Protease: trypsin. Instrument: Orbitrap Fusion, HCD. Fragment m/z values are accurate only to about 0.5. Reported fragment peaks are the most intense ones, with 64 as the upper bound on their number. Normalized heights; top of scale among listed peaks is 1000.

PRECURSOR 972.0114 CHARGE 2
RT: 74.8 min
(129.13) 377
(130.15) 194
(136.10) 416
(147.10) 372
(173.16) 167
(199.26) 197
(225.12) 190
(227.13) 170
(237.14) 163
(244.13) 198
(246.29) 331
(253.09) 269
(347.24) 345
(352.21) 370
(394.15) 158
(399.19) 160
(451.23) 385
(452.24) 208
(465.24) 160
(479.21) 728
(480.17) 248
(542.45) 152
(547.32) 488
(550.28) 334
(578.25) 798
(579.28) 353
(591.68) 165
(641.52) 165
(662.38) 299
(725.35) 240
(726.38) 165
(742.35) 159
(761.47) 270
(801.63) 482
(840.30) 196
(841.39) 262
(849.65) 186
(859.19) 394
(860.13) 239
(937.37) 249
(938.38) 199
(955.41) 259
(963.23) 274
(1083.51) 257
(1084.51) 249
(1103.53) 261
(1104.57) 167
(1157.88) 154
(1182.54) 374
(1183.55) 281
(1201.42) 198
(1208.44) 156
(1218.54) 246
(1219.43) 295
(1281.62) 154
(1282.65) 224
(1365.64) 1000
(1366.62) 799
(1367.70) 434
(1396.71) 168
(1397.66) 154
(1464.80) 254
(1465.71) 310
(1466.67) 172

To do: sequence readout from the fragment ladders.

Converting the precursor at m/z 972.0114 (2+) to neutral mass gives 1942.008 Da.

y series, reading in from the C-terminus, initial value water plus a proton (19.018):
y1 147.10: +128.08 = K/Q
y2 246.29: +99.19 = V
y3 347.24: +100.95 = T
y5 547.32: +200.08 = possibly A + E, or C + P, or L/I + S, or T + V
y6 662.38: +115.06 = D
y7 761.47: +99.09 = V
y? 1103.53: +342.06 = possibly R + W
y? 1218.54: +115.01 = D
y? 1365.64: +147.10 = F
y? 1464.80: +99.16 = V
From the final y ion to the full peptide (MH+): 478.22 = an unassigned stretch

Reading from the N-terminal end, the b series starts at a proton (1.007):
b2 227.13: +226.12 = possibly E + P, or L/I + L/I
b4 479.21: +252.08 = possibly D + H
b5 578.25: +99.04 = V
b6 725.35: +147.10 = F
b7 840.30: +114.95 = D
b8 955.41: +115.11 = D
b9 1083.51: +128.10 = K/Q
b10 1182.54: +99.03 = V
b11 1281.62: +99.08 = V
b12 1396.71: +115.09 = D

What the steps support is [226.12 Da][252.08 Da]VFDD(K/Q)VVD[200.08 Da]TV(K/Q); they leave the rest open.

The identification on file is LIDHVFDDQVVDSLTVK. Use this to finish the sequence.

226.12 = LI (calculated 226.168)
252.08 = DH (calculated 252.086)
200.08 = SL (calculated 200.116)
Total: 1942.005 Da calculated, 1942.008 Da from the precursor.

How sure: 99%
Fragment matches: y12 1365.64, y12 isotope 1366.62, b5 578.25, b4 479.21, y5 547.32, y14 2+ 801.63, y15 2+ 859.19, a4 451.23, y1-H2O 129.13, b10 1182.54, y1 147.10, b5 isotope 579.28, y3 347.24, a5 550.28, y2 246.29, b13-H2O 1465.71, y6 662.38, b10 isotope 1183.55, prec-H2O 2+ 963.23, y7 761.47, y10 1103.53, b8 955.41, b9 1083.51, y13 1464.80, b8-H2O 937.37, b4 isotope 480.17, y11 1218.54, b6 725.35, a2 199.26, b7 840.30, b2 227.13, b12 1396.71, y10 isotope 1104.57, b11 2+ 641.52, b13 2+ 742.35, b12 isotope 1397.66, b11 1281.62, b9 2+ 542.45